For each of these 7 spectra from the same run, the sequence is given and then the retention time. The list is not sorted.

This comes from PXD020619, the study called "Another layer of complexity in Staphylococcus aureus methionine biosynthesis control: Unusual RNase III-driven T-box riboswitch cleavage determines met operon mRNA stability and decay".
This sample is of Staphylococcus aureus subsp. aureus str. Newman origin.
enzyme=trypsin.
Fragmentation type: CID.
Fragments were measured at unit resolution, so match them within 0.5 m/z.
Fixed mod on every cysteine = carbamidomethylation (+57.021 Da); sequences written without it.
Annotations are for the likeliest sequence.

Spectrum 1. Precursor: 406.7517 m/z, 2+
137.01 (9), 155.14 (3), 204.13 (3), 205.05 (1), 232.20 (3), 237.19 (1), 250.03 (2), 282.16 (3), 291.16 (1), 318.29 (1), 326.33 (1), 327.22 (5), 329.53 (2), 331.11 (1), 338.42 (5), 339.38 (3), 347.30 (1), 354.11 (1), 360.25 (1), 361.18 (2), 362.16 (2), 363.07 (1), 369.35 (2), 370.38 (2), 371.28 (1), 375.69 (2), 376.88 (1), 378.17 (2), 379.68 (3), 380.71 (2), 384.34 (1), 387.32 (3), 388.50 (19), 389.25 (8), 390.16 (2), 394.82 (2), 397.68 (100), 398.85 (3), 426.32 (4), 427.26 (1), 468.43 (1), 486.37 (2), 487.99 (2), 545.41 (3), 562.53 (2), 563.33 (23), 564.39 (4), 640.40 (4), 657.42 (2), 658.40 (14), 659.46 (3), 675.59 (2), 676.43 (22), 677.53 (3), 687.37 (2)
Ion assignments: 155.14 y1 +K(+8) | 327.22 y3 +GD | 426.32 y4 +V | 563.33 y5 +H | 282.16 y5^2 | 676.43 y6 +I | 387.32 b3 +K(+8)IH | 486.37 b4 +V | 658.40 b6 +GD | 137.01 y1-H2O | 545.41 y5-H2O | 232.20 b2-H2O | 369.35 b3-H2O | 640.40 b6-H2O | 397.68 precursor-H2O^2 | 427.26 y4 13C | 564.39 y5 13C | 677.53 y6 13C
Likeliest peptide: K(+8)IHVGDK(+8) (almost certain)
RT: 12.1 min

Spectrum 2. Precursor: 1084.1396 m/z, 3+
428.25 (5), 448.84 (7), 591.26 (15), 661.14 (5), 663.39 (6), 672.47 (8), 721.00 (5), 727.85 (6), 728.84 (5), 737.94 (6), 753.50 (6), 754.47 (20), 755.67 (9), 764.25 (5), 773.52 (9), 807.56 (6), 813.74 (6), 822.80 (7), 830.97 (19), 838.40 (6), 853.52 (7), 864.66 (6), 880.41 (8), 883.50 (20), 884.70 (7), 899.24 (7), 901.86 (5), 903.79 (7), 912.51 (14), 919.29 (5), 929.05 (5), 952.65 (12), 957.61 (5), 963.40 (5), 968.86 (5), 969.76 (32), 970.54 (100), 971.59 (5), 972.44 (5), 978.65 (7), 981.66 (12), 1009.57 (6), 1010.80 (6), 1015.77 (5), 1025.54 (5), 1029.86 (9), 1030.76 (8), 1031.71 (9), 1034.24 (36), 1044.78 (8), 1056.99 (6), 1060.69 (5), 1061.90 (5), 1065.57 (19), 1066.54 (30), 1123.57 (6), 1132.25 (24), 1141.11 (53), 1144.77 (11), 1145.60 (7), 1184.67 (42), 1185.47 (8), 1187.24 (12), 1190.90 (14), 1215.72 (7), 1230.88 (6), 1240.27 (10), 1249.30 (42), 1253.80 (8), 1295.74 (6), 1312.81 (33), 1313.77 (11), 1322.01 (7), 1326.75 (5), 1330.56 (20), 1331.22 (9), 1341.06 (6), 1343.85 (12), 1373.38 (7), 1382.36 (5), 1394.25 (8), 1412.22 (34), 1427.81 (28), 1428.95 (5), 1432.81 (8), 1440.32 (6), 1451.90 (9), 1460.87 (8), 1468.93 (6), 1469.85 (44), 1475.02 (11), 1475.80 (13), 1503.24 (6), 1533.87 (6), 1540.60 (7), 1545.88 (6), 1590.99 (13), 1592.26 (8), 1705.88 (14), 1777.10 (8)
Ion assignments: 428.25 y3 +DQR(+10) | 754.47 y5 +YY | 883.50 y6 +E | 970.54 y7 +S | 1184.67 y9 +TI | 1312.81 y10 +Q | 1427.81 y11 +D | 1590.99 y12 +Y | 1705.88 y13 +D | 1440.32 y23^2 | 1475.80 y24^2 +A | 981.66 b8 | 1144.77 b9 +Y | 1215.72 b10 +A | 1343.85 b11 +Q | 672.47 b11^2 | 737.94 b12^2 +M | 1545.88 b13 +A | 773.52 b13^2 | 830.97 b14^2 +D | 912.51 b15^2 +Y | 969.76 b16^2 +D | 1034.24 b17^2 +Q | 1141.11 b19^2 +TI | 1249.30 b21^2 +SE | 1330.56 b22^2 +Y | 1412.22 b23^2 +Y | 1469.85 b24^2 +D | 1533.87 b25^2 +Q | 1065.57 y8-H2O | 1066.54 y8-NH3 | 1295.74 y10-NH3 | 1326.75 b11-NH3 | 1132.25 b19-H2O^2 | 1240.27 b21-H2O^2 | 755.67 y5 13C | 884.70 y6 13C | 971.59 y7 13C | 1145.60 b9 13C | 1185.47 y9 13C | 1313.77 y10 13C | 1428.95 y11 13C
Likeliest peptide: YHADK(+8)ETQYAQMADYDQTISEYYDQR(+10) (almost certain)
RT: 95.4 min

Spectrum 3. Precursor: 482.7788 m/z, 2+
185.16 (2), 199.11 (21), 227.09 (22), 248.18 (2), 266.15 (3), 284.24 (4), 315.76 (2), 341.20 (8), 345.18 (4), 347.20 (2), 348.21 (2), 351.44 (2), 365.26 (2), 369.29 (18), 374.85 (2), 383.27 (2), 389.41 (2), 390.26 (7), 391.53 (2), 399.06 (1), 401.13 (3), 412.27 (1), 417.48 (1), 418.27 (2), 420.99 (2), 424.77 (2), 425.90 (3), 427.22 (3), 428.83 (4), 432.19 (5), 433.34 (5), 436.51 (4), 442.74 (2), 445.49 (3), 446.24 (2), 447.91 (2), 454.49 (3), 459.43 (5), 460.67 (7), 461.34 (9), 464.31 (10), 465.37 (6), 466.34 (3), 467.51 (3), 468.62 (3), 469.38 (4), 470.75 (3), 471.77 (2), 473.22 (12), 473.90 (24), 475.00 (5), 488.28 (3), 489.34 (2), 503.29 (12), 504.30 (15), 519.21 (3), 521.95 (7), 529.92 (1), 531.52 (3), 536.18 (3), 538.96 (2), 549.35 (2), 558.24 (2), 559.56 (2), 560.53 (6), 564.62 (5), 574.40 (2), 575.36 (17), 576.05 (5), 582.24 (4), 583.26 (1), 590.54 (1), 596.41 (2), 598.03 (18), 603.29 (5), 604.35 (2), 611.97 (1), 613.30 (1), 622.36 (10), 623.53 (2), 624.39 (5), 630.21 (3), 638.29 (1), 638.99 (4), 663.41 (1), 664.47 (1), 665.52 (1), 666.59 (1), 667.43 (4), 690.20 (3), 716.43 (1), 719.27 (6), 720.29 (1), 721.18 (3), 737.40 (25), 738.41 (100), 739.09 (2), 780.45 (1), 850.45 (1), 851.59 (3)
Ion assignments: 185.16 y1 +R(+10) | 284.24 y2 +V | 341.20 y3 +G | 504.30 y4 +Y | 575.36 y5 +A | 738.41 y6 +Y | 851.59 y7 +L | 227.09 b2 +LL | 390.26 b3 +Y | 461.34 b4 +A | 624.39 b5 +Y | 199.11 a2 | 433.34 a4 | 473.90 precursor-H2O^2
Likeliest peptide: LLYAYGVR(+10) (almost certain)
RT: 67.1 min

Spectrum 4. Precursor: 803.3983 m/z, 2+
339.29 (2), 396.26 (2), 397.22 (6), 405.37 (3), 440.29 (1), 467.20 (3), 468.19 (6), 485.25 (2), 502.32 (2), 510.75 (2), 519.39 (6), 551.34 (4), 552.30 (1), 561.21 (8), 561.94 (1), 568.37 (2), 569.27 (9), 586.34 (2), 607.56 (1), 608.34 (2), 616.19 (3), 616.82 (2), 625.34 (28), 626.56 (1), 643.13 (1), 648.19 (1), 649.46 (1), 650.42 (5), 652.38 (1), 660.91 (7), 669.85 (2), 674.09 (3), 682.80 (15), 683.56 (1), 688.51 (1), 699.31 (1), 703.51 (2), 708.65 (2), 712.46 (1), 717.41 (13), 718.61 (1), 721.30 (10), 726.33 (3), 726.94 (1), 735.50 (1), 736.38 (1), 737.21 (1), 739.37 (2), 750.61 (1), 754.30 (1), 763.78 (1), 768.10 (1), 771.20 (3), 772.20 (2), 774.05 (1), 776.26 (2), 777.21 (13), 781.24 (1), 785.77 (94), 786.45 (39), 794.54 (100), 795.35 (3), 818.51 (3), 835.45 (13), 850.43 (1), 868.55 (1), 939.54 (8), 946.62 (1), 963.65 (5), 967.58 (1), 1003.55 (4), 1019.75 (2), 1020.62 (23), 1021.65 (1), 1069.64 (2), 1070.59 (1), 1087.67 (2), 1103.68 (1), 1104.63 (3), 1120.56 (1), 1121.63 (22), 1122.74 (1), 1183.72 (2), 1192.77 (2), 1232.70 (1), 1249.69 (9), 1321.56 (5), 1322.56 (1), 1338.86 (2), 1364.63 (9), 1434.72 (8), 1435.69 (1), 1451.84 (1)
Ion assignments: 405.37 y3 +HIK(+8) | 519.39 y4 +N | 650.42 y5 +M | 721.30 y6 +A | 835.45 y7 +N | 963.65 y8 +Q | 1020.62 y9 +G | 1121.63 y10 +T | 561.21 y10^2 | 1249.69 y12 +GA | 1364.63 y13 +D | 682.80 y13^2 | 739.37 y14^2 +I | 1087.67 b11 | 669.85 b13^2 +NH | 818.51 y7-NH3 | 1003.55 y9-NH3 | 1104.63 y10-NH3 | 397.22 b4-NH3 | 467.20 b5-H2O | 468.19 b5-NH3 | 569.27 b6-NH3 | 939.54 b10-NH3 | 1321.56 b13-NH3 | 1434.72 b14-NH3 | 717.41 b14-H2O^2 | 625.34 b7-H2O or y12^2 | 794.54 precursor-H2O^2 | 1021.65 y9 13C | 1122.74 y10 13C | 1322.56 b13-NH3 13C | 1435.69 b14-NH3 13C
Likeliest peptide: QIDGATGQNAMNHIK(+8) (almost certain)
RT: 46.1 min

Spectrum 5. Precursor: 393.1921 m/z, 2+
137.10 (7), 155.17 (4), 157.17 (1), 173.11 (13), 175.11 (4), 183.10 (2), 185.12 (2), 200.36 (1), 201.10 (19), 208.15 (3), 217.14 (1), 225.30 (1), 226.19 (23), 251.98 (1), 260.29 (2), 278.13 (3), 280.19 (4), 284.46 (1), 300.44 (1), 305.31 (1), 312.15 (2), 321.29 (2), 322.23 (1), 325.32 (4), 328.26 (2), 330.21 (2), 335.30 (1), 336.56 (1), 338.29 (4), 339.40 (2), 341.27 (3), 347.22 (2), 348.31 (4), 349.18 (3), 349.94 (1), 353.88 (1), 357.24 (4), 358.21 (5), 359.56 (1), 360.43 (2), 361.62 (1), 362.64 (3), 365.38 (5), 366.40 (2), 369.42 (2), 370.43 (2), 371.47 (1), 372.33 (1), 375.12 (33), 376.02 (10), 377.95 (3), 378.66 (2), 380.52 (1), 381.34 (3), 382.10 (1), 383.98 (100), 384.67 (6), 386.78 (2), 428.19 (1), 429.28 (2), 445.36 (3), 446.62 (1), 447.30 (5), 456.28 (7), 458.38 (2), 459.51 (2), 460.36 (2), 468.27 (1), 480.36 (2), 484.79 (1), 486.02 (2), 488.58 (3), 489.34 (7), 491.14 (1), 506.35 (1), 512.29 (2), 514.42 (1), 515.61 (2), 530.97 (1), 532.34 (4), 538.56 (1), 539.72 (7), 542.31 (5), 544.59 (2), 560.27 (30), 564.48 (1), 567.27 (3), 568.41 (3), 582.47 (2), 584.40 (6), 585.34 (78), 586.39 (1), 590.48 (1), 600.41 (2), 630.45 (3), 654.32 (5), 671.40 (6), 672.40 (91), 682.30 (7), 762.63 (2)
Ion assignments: 155.17 y1 +K(+8) | 226.19 y2 +A | 341.27 y3 +D | 456.28 y4 +D | 585.34 y5 +E | 672.40 y6 +S | 201.10 b2 +IS | 445.36 b4 +ED | 560.27 b5 +D | 567.27 y5-H2O | 654.32 y6-H2O | 312.15 b3-H2O | 542.31 b5-H2O | 173.11 a2 | 383.98 precursor-H2O^2 | 586.39 y5 13C
Likeliest peptide: ISEDDAK(+8) (almost certain)
RT: 19.3 min

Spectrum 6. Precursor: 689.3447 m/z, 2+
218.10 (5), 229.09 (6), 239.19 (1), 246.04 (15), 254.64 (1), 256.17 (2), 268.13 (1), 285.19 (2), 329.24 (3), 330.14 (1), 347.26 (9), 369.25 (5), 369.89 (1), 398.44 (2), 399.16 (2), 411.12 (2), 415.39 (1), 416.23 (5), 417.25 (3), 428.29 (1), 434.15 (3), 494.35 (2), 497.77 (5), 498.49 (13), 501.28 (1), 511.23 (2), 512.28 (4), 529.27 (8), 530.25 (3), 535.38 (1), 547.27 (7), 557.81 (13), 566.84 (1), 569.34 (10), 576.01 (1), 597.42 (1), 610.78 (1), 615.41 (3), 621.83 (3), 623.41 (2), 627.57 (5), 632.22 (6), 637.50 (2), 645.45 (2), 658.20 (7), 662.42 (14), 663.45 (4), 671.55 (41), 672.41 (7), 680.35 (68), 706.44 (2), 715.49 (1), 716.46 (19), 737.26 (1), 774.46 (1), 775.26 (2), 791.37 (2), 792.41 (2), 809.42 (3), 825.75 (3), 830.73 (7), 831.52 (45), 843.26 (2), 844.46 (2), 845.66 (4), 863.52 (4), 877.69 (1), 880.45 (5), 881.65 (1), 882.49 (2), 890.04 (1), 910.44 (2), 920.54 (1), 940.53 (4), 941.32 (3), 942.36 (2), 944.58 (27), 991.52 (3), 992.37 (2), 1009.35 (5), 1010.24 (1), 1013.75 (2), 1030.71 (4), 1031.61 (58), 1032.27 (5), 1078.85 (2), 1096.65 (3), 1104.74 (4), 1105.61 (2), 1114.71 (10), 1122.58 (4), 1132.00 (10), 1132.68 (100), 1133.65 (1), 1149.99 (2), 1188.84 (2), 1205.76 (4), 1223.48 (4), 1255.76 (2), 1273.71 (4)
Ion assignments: 369.25 y3 +ITK(+8) | 498.49 y4 +E | 569.34 y5 +A | 716.46 y6 +F | 831.52 y7 +D | 944.58 y8 +L | 1031.61 y9 +S | 1132.68 y10 +T | 246.04 b2 +NM | 347.26 b3 +T | 434.15 b4 +S | 547.27 b5 +L | 662.42 b6 +D | 809.42 b7 +F | 880.45 b8 +A | 1009.35 b9 +E | 1122.58 b10 +I | 1223.48 b11 +T | 1114.71 y10-H2O | 557.81 y10-H2O^2 | 229.09 b2-NH3 | 329.24 b3-H2O | 416.23 b4-H2O | 529.27 b5-H2O | 791.37 b7-H2O | 991.52 b9-H2O | 218.10 a2 | 680.35 precursor-H2O^2 | 663.45 b6 13C | 1010.24 b9 13C | 1133.65 y10 13C
Likeliest peptide: NMTSLDFAEITK(+8) (almost certain)
RT: 100.7 min

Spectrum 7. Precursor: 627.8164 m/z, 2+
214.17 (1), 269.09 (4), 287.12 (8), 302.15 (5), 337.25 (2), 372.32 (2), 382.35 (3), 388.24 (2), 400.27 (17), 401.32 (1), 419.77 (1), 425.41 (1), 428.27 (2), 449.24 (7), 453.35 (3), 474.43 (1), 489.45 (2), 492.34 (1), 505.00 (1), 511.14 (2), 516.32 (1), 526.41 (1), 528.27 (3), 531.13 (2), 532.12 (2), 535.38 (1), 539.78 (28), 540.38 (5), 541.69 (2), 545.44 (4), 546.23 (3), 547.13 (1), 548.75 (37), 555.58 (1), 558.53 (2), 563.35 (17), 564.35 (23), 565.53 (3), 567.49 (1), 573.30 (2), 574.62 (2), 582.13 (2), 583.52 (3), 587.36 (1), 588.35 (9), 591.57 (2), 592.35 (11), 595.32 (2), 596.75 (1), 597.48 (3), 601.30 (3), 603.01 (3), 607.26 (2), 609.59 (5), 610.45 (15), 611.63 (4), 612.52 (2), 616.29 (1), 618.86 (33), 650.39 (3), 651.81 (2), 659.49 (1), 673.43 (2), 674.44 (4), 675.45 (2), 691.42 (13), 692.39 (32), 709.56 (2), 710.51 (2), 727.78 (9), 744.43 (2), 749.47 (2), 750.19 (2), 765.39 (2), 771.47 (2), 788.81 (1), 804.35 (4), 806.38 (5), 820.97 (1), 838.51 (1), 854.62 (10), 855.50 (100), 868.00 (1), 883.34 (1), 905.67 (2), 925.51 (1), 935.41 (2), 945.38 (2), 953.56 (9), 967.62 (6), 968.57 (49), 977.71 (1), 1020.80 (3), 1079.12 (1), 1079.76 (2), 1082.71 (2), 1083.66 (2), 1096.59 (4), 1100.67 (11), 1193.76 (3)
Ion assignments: 302.15 y2 +FK(+8) | 449.24 y3 +F | 564.35 y4 +D | 692.39 y5 +Q | 855.50 y6 +Y | 428.27 y6^2 | 968.57 y7 +L | 1096.59 y8 +Q | 548.75 y8^2 | 592.35 y9^2 +S | 287.12 b3 +ASQ | 400.27 b4 +L | 563.35 b5 +Y | 691.42 b6 +Q | 806.38 b7 +D | 953.56 b8 +F | 1100.67 b9 +F | 539.78 y8-H2O^2 | 269.09 b3-H2O | 382.35 b4-H2O | 545.44 b5-H2O | 673.43 b6-H2O | 935.41 b8-H2O | 372.32 a4 | 618.86 precursor-H2O^2 | 401.32 b4 13C | 565.53 y4 13C
Likeliest peptide: ASQLYQDFFK(+8) (almost certain)
RT: 100.0 min